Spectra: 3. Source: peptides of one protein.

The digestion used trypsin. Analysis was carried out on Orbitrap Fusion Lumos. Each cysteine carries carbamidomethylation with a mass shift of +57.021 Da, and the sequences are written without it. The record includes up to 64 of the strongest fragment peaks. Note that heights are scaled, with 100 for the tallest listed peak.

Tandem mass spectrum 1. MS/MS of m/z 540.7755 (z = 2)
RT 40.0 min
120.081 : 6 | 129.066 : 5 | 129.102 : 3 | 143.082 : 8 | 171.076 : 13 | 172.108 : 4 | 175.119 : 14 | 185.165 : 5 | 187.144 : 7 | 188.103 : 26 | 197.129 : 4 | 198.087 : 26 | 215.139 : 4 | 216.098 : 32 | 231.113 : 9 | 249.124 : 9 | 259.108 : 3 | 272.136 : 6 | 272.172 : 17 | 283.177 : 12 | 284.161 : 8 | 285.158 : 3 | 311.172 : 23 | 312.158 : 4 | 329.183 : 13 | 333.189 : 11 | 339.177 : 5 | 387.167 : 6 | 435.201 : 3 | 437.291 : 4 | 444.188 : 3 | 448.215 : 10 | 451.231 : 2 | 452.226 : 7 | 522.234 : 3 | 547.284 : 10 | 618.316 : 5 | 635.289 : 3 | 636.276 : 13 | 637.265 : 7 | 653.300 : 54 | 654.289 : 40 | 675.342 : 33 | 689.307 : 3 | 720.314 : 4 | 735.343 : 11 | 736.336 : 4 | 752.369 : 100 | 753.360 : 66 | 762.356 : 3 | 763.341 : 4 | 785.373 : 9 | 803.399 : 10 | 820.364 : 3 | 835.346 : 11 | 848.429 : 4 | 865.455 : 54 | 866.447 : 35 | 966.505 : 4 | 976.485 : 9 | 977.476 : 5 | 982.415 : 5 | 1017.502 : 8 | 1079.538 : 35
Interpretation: NTIVNSYNR (almost certain)
Peak annotations: y6 at 752.369 | y5 at 653.300 | y7 at 865.455 | b2 at 216.098 | a2 at 188.103 | b2-H2O at 198.087 | b3-H2O at 311.172 | y1 at 175.119 | b3 at 329.183 | y5-NH3 at 636.276 | y6-NH3 at 735.343 | y3 at 452.226 | int TI-CO at 187.144 | y2-NH3 at 272.136 | y8 at 966.505 | y7-NH3 at 848.429 | b3-NH3 at 312.158 | int TI-H2O at 197.129 | int TI at 215.139 | y5-H2O at 635.289 | y3-NH3 at 435.201 | y4-NH3 at 522.234

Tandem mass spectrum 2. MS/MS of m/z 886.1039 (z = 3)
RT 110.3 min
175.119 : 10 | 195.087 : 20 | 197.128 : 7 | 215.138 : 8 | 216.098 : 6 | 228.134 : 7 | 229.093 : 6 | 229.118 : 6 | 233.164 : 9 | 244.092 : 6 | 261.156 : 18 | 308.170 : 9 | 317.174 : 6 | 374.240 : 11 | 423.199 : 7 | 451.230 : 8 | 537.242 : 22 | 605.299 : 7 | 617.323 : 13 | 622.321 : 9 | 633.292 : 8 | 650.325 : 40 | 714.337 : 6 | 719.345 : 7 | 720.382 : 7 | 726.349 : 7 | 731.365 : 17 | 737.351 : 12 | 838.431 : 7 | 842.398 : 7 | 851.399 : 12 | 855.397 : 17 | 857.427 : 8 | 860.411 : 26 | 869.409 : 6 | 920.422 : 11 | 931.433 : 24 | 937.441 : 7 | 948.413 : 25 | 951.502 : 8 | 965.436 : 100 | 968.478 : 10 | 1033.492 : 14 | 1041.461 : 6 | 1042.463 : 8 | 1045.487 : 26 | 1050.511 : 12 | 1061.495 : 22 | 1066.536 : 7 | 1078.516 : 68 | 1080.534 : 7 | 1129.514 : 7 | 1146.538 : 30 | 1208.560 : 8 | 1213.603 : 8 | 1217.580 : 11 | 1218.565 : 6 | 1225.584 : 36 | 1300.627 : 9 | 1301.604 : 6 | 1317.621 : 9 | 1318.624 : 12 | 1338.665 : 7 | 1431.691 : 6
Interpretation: GHLDNISNNLFLTATNAENNELNK (almost certain)
Peak annotations: b9 at 965.436 | b10 at 1078.516 | b6 at 650.325 | b11 at 1225.584 | y10 at 1146.538 | y9 at 1045.487 | y7 at 860.411 | b9-NH3 at 948.413 | y8 at 931.433 | b10-NH3 at 1061.495 | b5 at 537.242 | b2 at 195.087 | y2 at 261.156 | y6 at 731.365 | y5 at 617.323 | b8 at 851.399 | y12 at 1318.624 | b7 at 737.351 | y11 at 1217.580 | y3 at 374.240 | y12-H2O at 1300.627 | b3 at 308.170 | int LT at 215.138 | b11-NH3 at 1208.560 | b6-NH3 at 633.292 | int NI at 228.134 | y10-NH3 at 1129.514 | int LT-H2O at 197.128 | b7-H2O at 719.345 | b12 at 1338.665 | b4 at 423.199 | a9 at 937.441 | y7-H2O at 842.398 | y13 at 1431.691 | y6-NH3 at 714.337 | int TN at 216.098 | int LD at 229.118 | int NN at 229.093 | y12-NH3 at 1301.604 | int EN at 244.092

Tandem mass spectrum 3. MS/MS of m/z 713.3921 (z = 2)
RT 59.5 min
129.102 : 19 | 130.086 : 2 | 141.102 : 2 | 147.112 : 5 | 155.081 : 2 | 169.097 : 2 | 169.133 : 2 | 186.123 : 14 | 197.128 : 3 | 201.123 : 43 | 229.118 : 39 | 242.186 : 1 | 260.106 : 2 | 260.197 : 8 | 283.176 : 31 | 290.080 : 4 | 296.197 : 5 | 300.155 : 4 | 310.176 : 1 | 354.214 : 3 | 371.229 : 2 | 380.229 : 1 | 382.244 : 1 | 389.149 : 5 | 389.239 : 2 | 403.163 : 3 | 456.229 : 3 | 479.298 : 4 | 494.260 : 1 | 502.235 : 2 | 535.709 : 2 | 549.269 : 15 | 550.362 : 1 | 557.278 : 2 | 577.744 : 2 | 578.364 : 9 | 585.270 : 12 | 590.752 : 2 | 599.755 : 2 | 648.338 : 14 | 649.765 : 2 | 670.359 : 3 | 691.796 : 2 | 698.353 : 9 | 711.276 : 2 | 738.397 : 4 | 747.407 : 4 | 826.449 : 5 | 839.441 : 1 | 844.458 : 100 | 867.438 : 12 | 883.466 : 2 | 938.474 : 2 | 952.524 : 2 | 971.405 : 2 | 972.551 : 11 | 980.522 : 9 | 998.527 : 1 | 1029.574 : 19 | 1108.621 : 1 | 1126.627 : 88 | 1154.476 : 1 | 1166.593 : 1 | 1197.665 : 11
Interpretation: DLAPGKPVVCELK (almost certain)
Peak annotations: y7 at 844.458 | y10 at 1126.627 | a2 at 201.123 | b2 at 229.118 | int PGK at 283.176 | y1-H2O at 129.102 | y9 at 1029.574 | y4 at 549.269 | y5 at 648.338 | int GK at 186.123 | int PVVCE at 585.270 | y11 at 1197.665 | y8 at 972.551 | int PVVCEL at 698.353 | int PGKPVV at 578.364 | y2 at 260.197 | y1 at 147.112 | y7-H2O at 826.449 | int VCE at 389.149 | int PVV at 296.197 | y6 at 747.407 | int PGKPV at 479.298 | int CE at 290.080 | b3 at 300.155 | int PVVC at 456.229 | int CEL at 403.163 | int PV at 197.128 | int APGK at 354.214 | y1-NH3 at 130.086 | int PG at 155.081 | y3-H2O at 371.229 | int AP at 169.097 | int AP-CO at 141.102 | int PV-CO at 169.133 | int VC at 260.106 | int VCEL at 502.235 | y3 at 389.239 | y10-H2O at 1108.621 | int PGKP at 380.229 | y2-H2O at 242.186 | int GKPV at 382.244 | b11 at 1166.593

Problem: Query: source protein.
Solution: aconitate hydratase (g.37025, A0A1B6G2I2, Cuerna arida).

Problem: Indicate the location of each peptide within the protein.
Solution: NTIVNSYNR (239-247), GHLDNISNNLFLTATNAENNELNK (381-404), DLAPGKPVVCELK (504-516).

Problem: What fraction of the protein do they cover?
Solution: 46 out of 554 residues (8%).